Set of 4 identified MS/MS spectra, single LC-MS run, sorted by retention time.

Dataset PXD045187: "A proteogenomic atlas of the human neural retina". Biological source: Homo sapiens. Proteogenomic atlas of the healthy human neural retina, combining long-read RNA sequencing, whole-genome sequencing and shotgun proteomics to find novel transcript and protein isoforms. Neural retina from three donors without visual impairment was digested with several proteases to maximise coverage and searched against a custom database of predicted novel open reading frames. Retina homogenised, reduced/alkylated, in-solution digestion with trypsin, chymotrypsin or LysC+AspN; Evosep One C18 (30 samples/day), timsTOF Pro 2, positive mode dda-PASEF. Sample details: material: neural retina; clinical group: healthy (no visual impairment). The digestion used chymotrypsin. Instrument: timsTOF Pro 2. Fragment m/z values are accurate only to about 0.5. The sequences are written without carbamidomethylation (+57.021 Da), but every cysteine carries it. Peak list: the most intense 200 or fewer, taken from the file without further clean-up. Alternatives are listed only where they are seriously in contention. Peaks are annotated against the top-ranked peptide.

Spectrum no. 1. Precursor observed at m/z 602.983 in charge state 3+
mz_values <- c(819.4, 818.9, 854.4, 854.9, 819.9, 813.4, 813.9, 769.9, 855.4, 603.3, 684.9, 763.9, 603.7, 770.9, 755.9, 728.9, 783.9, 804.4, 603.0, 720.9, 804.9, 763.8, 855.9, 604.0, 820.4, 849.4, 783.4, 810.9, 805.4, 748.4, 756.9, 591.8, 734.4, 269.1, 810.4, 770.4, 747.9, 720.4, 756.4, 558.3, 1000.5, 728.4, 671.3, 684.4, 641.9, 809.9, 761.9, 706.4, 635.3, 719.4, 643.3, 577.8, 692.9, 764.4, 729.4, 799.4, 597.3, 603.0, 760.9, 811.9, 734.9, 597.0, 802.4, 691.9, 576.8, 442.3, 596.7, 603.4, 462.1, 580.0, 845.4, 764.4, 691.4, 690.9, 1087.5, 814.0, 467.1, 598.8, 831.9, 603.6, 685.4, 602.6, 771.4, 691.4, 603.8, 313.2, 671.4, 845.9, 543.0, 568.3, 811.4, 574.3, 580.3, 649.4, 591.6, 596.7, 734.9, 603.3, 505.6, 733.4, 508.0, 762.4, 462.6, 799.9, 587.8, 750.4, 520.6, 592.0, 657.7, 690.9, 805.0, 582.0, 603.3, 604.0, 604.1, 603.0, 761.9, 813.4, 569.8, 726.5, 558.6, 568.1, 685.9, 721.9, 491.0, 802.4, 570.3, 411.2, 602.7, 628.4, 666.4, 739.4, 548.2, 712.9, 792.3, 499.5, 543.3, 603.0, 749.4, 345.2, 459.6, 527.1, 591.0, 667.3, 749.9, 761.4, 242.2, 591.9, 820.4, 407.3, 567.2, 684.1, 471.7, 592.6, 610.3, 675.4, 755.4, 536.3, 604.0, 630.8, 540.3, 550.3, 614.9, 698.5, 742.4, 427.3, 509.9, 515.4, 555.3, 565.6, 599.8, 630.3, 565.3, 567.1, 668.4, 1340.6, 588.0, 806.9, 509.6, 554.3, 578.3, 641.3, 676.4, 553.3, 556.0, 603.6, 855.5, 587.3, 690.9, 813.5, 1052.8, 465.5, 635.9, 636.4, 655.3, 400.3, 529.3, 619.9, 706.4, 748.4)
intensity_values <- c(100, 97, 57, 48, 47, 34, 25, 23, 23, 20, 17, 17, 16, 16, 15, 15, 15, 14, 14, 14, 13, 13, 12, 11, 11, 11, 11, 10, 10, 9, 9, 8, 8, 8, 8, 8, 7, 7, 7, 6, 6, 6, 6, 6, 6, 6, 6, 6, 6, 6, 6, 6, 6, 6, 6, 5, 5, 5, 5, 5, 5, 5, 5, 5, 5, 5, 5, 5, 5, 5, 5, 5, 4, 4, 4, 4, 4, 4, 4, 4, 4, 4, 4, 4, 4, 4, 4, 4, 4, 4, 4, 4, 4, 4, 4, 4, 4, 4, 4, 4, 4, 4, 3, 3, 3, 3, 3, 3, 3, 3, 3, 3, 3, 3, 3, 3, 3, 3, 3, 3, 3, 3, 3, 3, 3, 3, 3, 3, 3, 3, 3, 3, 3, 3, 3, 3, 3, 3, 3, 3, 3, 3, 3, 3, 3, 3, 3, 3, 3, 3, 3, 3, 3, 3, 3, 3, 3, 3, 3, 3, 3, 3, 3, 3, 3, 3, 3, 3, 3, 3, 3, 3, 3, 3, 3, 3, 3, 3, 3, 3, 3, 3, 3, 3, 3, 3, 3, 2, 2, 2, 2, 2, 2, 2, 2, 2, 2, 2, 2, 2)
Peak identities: y2 +SY at 269.1; y14^2 at 783.4; y15^2 +A at 818.9; y16^2 +A at 854.4; b3 +VAA at 242.2; b4 +A at 313.2; b6 +NI at 540.3; b7 +D at 655.3; b11^2 at 591.8; b14^2 +VVS at 734.4; b15^2 +A at 769.9; b16^2 +S at 813.4; b16-H2O^2 at 804.4
Hits:
1. VAAANIDDKRQVVSASY: 0.98

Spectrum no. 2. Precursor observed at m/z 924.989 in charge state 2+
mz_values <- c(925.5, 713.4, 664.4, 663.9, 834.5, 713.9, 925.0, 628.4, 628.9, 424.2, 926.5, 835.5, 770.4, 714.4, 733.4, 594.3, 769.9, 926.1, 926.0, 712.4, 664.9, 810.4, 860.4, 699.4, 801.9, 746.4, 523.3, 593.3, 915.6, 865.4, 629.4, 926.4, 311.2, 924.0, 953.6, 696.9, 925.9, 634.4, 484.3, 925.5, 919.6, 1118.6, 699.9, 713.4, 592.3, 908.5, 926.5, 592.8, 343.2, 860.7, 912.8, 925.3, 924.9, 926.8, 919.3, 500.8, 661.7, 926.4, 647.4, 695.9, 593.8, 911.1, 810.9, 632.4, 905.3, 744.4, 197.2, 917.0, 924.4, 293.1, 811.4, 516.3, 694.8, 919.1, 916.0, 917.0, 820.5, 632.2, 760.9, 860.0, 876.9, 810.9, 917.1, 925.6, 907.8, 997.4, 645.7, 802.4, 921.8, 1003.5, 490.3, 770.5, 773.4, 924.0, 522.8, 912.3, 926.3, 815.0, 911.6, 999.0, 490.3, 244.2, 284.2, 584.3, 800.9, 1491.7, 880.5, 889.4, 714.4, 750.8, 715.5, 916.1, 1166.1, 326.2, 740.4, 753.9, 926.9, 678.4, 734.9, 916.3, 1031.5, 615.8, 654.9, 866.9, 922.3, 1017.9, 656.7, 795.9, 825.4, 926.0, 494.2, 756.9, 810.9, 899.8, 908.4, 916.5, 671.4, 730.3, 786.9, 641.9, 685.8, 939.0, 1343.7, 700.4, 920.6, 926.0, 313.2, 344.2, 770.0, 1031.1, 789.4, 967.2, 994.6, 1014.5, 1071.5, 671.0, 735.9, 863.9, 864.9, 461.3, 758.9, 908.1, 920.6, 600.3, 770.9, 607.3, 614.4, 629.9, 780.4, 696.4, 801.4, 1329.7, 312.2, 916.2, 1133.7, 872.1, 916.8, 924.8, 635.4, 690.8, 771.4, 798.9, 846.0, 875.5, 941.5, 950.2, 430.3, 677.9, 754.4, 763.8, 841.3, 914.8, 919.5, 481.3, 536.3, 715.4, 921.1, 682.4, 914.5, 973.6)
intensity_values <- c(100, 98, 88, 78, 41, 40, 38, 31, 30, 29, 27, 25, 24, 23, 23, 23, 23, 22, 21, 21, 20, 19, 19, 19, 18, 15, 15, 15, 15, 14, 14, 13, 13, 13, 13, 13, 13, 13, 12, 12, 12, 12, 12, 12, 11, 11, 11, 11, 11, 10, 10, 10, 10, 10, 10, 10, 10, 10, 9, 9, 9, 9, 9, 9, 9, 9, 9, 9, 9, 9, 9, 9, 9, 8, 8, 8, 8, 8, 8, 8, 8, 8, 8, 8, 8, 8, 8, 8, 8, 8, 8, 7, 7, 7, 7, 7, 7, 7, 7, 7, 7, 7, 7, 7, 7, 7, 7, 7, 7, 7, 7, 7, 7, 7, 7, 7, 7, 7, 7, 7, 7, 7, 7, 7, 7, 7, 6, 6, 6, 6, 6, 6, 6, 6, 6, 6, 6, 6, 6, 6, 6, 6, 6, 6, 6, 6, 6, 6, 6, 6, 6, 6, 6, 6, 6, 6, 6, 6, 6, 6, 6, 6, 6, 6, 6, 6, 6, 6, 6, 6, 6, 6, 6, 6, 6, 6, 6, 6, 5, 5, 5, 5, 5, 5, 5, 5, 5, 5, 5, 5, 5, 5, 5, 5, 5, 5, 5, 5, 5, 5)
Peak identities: y2 +EY at 311.2; y3 +L at 424.2; y4 +V at 523.3; y5 +A at 594.3; y8 +YLA at 941.5; b6 at 584.3; b8 +GA at 712.4; b10 +PV at 908.5; b11 +Y at 1071.5; b13^2 +LA at 628.4; b14^2 +A at 663.9; b15^2 +V at 713.4; b17^2 +LE at 834.5; y2-H2O at 293.1; y6-H2O at 647.4; precursor-H2O^2 at 916.0
Hits:
1. AERVGAGAPVYLAAVLEY: 0.99

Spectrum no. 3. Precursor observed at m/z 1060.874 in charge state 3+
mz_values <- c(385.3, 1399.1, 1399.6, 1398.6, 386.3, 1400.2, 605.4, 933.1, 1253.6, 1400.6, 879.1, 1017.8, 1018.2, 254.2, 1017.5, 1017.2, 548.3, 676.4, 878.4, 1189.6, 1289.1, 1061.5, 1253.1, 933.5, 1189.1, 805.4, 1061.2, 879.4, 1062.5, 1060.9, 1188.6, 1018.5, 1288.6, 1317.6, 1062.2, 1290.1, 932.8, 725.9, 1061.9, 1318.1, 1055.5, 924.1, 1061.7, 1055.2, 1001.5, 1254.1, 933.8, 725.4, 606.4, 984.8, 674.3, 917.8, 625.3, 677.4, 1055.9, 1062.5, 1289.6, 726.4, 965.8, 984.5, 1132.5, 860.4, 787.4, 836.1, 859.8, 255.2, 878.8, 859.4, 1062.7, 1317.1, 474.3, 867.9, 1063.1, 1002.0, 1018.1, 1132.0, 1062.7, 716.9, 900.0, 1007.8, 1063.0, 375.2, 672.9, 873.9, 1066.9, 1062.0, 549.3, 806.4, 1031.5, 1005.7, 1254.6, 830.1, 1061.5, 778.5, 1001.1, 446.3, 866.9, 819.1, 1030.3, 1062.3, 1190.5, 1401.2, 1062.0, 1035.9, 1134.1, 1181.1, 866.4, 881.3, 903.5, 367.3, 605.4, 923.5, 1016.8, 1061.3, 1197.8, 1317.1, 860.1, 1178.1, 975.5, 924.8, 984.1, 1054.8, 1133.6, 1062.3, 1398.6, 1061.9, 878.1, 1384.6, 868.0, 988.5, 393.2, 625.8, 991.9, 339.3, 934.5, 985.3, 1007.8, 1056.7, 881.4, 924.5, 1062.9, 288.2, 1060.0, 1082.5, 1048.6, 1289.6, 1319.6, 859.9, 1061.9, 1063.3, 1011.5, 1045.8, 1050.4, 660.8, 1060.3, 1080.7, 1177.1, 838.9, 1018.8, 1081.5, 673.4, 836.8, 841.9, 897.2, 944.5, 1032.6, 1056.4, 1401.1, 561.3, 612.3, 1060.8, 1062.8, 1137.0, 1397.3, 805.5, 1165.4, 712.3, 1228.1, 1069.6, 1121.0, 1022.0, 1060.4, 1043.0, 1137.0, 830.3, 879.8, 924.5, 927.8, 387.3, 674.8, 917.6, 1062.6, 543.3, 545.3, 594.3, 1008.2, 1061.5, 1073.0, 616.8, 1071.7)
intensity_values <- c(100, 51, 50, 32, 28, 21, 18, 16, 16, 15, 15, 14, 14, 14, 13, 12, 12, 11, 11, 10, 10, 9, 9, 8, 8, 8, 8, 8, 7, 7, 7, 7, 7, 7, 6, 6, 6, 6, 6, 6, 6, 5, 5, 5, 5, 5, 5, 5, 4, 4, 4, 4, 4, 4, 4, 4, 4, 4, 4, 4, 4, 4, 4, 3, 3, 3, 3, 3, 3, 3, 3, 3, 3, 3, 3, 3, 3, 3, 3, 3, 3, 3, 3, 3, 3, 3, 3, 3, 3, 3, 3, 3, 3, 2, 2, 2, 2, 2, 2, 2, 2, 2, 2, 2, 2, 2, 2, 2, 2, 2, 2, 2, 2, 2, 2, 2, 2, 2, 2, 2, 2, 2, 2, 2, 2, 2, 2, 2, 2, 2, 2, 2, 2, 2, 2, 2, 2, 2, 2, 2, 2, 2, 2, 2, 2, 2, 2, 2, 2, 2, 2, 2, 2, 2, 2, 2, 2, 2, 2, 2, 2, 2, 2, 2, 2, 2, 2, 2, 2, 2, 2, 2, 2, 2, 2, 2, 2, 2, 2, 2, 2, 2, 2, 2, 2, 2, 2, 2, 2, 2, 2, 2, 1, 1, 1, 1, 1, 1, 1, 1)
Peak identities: y4 at 385.3; y5 +Y at 548.3; y6 +G at 605.4; y7 +A at 676.4; y8 +E at 805.4; b22^2 at 1289.1; b24^2 +GY at 1399.1; b24^3 at 933.1; b27^3 +PGV at 1017.5; b21^2 or y23-H2O^2 at 1253.1; y4 iso1 at 386.3; y5 iso1 at 549.3; y7 iso1 at 677.4
Hits:
1. RLQYPELFDSLSPEAVRCTIEAGYPGVL: 0.90

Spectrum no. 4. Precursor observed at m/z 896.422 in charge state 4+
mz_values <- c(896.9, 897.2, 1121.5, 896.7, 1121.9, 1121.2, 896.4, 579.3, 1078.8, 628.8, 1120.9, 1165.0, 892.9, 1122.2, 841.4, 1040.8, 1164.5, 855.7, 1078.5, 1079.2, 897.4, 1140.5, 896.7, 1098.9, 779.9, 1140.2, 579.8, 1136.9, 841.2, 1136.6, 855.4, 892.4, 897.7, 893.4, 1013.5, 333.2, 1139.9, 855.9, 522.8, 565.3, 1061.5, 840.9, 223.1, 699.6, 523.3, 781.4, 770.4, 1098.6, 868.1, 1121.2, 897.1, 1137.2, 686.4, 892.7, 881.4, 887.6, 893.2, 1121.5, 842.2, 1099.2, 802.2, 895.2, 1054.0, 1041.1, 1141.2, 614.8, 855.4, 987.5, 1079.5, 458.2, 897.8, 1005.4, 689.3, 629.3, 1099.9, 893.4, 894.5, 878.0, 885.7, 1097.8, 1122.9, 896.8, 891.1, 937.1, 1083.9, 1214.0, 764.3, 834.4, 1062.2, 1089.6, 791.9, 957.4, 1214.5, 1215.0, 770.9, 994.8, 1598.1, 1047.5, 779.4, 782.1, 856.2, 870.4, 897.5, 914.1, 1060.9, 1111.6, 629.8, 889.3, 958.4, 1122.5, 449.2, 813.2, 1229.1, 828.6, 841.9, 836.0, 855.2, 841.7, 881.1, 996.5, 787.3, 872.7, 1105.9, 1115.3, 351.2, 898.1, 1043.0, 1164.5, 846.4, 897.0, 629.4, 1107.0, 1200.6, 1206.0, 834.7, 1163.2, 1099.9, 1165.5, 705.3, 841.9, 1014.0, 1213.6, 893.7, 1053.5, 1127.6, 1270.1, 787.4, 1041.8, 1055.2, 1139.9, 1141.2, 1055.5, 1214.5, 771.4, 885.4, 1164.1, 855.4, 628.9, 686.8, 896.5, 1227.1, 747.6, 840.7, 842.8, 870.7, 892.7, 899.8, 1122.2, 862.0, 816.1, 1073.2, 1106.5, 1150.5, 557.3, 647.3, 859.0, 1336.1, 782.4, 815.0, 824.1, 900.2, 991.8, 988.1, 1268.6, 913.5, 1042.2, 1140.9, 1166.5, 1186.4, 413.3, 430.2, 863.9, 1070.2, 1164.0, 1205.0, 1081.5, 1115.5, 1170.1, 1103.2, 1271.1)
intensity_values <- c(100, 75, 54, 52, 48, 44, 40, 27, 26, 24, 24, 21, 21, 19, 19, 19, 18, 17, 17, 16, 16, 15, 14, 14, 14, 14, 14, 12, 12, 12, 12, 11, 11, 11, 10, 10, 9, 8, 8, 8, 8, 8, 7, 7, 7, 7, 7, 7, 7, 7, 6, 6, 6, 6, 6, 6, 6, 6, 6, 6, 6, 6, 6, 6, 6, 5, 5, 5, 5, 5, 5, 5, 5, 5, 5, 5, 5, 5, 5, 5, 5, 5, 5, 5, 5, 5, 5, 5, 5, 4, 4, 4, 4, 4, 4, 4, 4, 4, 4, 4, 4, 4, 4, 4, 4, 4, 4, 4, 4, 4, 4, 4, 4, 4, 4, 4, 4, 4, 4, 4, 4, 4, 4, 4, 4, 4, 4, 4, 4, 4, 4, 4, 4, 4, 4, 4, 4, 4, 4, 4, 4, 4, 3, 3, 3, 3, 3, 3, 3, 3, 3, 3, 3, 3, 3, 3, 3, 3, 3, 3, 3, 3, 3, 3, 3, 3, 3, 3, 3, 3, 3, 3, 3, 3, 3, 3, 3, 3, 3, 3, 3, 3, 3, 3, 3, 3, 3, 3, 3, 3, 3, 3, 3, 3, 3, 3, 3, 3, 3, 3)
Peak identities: y2 +GF at 223.1; y3 +Q at 351.2; y10 at 1186.4; y17^2 at 1013.5; y20^2 +DSV at 1164.5; y21^2 +V at 1214.0; b5 at 557.3; b7 +TE at 787.3; b9^2 +GA at 458.2; b10^2 +E at 522.8; b11^2 +L at 579.3; b12^2 +V at 628.8; b13^2 +D at 686.4; b17^2 at 893.4; b27^3 at 987.5; b28^3 +C at 1040.8; b29^3 +L at 1078.5; b30^3 +Q at 1121.2; b31^3 +G at 1140.2; y3-H2O at 333.2; y7-H2O at 881.4; b11-NH3 at 1140.5
Hits:
1. AKGHYTEGAELVDSVLDVVRKEAESCDCLQGF: 0.90